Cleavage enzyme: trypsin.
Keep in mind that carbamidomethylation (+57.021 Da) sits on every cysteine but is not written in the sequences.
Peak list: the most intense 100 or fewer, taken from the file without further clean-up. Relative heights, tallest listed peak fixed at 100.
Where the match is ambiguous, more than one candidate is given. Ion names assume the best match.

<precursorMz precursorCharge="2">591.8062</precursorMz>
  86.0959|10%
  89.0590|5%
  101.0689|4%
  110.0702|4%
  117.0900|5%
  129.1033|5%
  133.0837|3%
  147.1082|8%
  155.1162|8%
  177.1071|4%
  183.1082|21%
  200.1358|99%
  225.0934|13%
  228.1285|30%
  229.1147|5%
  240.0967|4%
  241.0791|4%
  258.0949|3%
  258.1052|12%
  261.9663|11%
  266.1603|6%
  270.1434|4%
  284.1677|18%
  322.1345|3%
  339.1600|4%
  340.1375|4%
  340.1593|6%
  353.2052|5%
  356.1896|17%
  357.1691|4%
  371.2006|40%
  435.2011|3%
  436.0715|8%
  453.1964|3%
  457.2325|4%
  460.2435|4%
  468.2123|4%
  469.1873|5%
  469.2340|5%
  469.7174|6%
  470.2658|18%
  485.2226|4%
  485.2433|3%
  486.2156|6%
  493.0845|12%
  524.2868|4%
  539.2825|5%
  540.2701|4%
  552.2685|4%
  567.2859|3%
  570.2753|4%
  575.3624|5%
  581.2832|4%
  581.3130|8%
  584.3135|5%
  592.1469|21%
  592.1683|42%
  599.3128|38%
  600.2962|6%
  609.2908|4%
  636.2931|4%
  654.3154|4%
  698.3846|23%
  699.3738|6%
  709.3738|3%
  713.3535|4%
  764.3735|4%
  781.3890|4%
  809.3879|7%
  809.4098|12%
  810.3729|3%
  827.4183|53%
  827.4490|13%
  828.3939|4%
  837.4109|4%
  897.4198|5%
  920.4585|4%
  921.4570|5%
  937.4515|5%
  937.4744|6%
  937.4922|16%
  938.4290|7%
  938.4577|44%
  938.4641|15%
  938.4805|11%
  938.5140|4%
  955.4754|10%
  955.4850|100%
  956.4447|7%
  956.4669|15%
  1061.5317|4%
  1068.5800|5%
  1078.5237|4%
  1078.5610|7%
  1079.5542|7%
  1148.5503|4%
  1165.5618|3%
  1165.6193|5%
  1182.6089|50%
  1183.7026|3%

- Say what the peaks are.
  86.0959: immonium L/I, 110.0702: immonium H, 129.1033: y1-H2O, 200.1358: a2, 266.1603: y2-H2O, 284.1677: y2, 339.1600: b3-NH3, 356.1896: b3, 371.2006: y3, 468.2123: b4-NH3, 469.2340: y8-H2O++, 470.2658: y4, 485.2433: b4, 486.2156: QEVE internal, 567.2859: b5-NH3, 581.3130: y5-H2O, 584.3135: b5, 599.3128: y5, 698.3846: y6, 713.3535: b6, 809.4098: y7-H2O, 827.4183: y7, 937.4744: y8-H2O, 938.4577: y8-NH3, 955.4850: y8, 1068.5800: y9, 1182.6089: prec

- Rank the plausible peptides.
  {"NIQEVEVSHK": "near certain, 99%"}

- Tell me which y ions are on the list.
  y2, y3, y4, y5, y6, y7, y8 and y9.

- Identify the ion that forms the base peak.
  The peak at m/z 955.4850 is the ion y8, which here means the last 8 residues (QEVEVSHK), charge 1+.

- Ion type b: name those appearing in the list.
  b3, b4, b5 and b6.